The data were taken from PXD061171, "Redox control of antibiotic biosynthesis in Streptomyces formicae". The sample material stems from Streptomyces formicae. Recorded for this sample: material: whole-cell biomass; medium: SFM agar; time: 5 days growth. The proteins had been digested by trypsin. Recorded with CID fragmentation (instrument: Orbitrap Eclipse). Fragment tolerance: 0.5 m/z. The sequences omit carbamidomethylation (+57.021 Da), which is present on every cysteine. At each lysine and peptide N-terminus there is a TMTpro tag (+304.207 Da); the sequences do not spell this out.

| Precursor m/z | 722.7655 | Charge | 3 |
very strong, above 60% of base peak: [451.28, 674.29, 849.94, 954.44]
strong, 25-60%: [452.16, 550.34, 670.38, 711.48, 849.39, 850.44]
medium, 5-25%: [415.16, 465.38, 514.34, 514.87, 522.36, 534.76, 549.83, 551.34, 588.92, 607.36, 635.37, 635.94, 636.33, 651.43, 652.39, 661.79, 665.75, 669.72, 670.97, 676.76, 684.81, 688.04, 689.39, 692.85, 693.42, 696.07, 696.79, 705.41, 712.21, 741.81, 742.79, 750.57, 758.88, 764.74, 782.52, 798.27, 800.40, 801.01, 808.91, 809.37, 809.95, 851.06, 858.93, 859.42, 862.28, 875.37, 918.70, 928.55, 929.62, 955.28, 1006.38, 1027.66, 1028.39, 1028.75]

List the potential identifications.
#1 ILLNAVVANGDMTVK | 0.99

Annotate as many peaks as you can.
451.28 y1, 452.16 y1 13C, 514.34 b7++, 534.76 y7++, 549.83 b8++, 550.34 y2, 551.34 y2 13C, 635.37 b10++, 651.43 y3, 692.85 b11++, 758.88 b12++, 782.52 y4, 808.91 b13++, 858.93 b14++, 928.55 b6, 954.44 y6, 955.28 y6 13C, 1027.66 b7

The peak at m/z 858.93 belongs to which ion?
The peak at m/z 858.93 is assigned to b14++, which represents the first 14 residues (ILLNAVVANGDMTV), charge 2+.

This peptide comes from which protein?
NAD-specific glutamate dehydrogenase, large form (KY5_3163c, A0A291Q8Z4), residues 1214 to 1228.